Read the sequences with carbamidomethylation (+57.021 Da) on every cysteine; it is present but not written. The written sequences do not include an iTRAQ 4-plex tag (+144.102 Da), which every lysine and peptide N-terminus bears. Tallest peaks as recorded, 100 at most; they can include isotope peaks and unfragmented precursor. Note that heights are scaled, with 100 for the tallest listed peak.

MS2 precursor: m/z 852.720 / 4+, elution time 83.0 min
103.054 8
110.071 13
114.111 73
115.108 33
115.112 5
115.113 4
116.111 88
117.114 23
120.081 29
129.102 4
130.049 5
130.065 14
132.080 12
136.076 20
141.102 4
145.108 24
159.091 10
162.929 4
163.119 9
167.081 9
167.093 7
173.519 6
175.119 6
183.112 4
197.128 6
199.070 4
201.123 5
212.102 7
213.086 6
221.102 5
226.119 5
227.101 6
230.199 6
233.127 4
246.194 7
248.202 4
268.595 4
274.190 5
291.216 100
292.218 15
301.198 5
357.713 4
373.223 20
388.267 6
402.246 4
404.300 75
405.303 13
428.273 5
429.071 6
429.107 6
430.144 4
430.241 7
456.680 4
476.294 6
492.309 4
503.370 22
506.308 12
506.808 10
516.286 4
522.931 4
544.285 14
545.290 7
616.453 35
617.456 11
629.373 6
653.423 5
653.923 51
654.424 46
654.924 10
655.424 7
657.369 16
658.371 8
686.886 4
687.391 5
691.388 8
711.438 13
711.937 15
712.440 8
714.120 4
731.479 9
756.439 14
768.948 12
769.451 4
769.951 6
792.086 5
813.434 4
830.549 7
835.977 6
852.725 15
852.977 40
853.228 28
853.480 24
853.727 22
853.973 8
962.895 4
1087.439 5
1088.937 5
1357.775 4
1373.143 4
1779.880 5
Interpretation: IDGNLVVRPYTPISSDDDKGFVDLVIK
Match probability: 0.99
Close rivals: none
Elemental formula: C146[13C]9H251N36[15N]3O46 | Calculated mass: 3406.8713 Da | Cleavages seen: 17 of 26 | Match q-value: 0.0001 | Protein match: NADH-cytochrome b5 reductase 3 (CYB5R3, P00387) | Protein positions: 85-111 | Organism: Homo sapiens | Precursor neutral mass: 3406.851 Da | Order taken from the database: I1-D2, V7-R8, P9-T11, P12-D16, G20-F21
Peaks accounted for:
ion	m/z
y1	291.216
y2	404.300
y3	503.370
y4	616.453
y5	731.479
y6	830.549
y9++	653.923
y10++	711.438
y11++	768.948
b2	373.223
b3	430.241
b4	544.285
b5	657.369
b6	756.439
b8++	506.308
b11++	686.886
b19+++	792.086
y1-NH3	274.190
a1	230.199
a3	402.246
a5	629.373
prec++++	852.725
IS-H2O internal	183.112
IS internal	201.123
Imm-F	120.081
Imm-Y	136.076
intact tag	145.108
reporter ion	114.111
reporter ion	115.108
reporter ion	115.112
reporter ion	115.113
reporter ion	116.111
reporter ion	117.114
y1 iso1	292.218
y2 iso1	405.303
b8++ iso1	506.808
b4 iso1	545.290
y4 iso1	617.456
y9++ iso1	654.424
y9++ iso2	654.924
y9++ iso3	655.424
b5 iso1	658.371
b11++ iso1	687.391
y10++ iso1	711.937
y10++ iso2	712.440
y11++ iso1	769.451
y11++ iso2	769.951
prec++++ iso1	852.977
prec++++ iso2	853.228
prec++++ iso3	853.480

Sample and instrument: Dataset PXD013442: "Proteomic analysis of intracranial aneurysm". Sample source (organism): Homo sapiens. Sample details: material: brain vessel tissue; groups in itraq mix: control and three intracranial aneurysm subgroups (pooled). Digestion enzyme: trypsin. The instrument in this experiment was LTQ Orbitrap; ions were fragmented by HCD.